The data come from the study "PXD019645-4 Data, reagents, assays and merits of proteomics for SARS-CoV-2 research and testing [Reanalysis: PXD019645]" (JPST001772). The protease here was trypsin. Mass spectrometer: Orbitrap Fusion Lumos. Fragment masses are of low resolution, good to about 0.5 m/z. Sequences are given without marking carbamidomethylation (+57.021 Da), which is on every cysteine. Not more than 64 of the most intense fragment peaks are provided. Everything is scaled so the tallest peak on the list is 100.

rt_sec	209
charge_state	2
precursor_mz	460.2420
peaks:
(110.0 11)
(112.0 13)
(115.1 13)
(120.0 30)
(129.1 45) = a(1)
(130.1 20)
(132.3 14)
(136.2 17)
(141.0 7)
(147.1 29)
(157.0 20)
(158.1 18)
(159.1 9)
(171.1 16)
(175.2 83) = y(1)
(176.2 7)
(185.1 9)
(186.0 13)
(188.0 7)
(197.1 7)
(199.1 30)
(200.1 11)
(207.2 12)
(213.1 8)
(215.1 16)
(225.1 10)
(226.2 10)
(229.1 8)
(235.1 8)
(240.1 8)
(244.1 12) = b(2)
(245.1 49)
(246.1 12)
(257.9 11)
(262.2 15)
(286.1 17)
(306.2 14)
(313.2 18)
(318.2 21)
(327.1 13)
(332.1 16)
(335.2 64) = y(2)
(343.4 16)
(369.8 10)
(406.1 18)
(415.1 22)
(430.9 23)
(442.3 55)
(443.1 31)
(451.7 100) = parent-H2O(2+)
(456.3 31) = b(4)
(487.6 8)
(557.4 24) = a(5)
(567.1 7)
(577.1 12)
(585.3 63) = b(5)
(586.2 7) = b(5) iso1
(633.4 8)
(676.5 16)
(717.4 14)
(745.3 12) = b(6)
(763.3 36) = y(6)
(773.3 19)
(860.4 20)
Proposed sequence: RSVLECR
Match confidence: 99%
Modifications: only the fixed ones
Elemental formula: C36H66N14O12S
Calculated mass: 918.4705 Da
Precursor mass error: -1.2 ppm
Backbone bonds with an ion: 5 of 6
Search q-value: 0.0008
Neutral mass: 918.469 Da